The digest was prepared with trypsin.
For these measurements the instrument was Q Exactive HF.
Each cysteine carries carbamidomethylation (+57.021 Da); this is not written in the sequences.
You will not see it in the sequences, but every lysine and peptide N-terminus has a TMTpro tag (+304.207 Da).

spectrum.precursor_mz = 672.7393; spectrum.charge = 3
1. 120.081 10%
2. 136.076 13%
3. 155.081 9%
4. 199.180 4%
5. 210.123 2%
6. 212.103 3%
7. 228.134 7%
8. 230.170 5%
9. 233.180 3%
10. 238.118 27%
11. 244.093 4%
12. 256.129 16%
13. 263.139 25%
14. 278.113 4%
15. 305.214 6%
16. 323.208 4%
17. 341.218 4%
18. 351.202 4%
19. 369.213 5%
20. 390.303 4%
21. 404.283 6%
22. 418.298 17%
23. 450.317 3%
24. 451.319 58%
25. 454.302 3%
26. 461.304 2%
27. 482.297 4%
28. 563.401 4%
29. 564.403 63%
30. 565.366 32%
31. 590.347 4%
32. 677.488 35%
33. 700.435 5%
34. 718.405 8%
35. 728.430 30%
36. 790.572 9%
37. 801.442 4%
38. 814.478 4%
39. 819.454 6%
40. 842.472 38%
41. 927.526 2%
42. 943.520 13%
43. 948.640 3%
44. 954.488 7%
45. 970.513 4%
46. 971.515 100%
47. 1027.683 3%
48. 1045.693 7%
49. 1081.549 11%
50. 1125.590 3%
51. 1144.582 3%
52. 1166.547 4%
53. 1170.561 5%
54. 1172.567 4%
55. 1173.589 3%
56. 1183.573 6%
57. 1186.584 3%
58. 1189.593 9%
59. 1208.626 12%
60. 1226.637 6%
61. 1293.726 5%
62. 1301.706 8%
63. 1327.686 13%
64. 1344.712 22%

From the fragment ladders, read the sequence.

Neutral precursor mass: 2015.196 Da, from m/z 672.7393 at charge 3+.

Start at 19.018 (water plus a proton) and follow the y series from the C-terminus:
y1 451.319: +432.301 = K(+304.21)
y2 564.403: +113.084 = L/I
y3 677.488: +113.085 = L/I
y4 790.572: +113.084 = L/I
y6 948.640: +158.068 = maybe A + S, or G + T; order not shown
y7 1045.693: +97.053 = P
Difference between MH+ and the last y ion: 970.51 = a gap that this step does not resolve

From a start of one proton (1.007), the b ions read from the N-terminal end:
b1 418.298: +417.291 = L/I with the terminal +304.21
b2 565.366: +147.068 = F
b3 728.430: +163.064 = Y
b4 842.472: +114.042 = N
b5 971.515: +129.043 = E
b7 1125.590: +154.075 = maybe G + P; order not shown
b8 1226.637: +101.047 = T

Across the two ladders, b 1125.590 to the complement of y 948.640: 57.02 = G

LFYNEPGTLLIK matches; calculated mass 2015.195 Da. The ladders do not distinguish L from I.

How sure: 0.99
Identified fragments: [(120.081, "imm(F)"), (136.076, "imm(Y)"), (155.081, "internal PG"), (238.118, "internal PGT-H2O"), (244.093, "internal NE"), (256.129, "internal PGT"), (278.113, "internal YN"), (305.214, "intact tag"), (369.213, "internal PGTL"), (390.303, "a1"), (418.298, "b1"), (451.319, "y1"), (482.297, "internal PGTLL"), (564.403, "y2"), (565.366, "b2"), (677.488, "y3"), (700.435, "a3"), (728.430, "b3"), (790.572, "y4"), (814.478, "a4"), (842.472, "b4"), (943.520, "a5"), (948.640, "y6"), (954.488, "b5-NH3"), (971.515, "b5"), (1027.683, "y7-H2O"), (1045.693, "y7"), (1125.590, "b7"), (1208.626, "b8-H2O"), (1226.637, "b8")]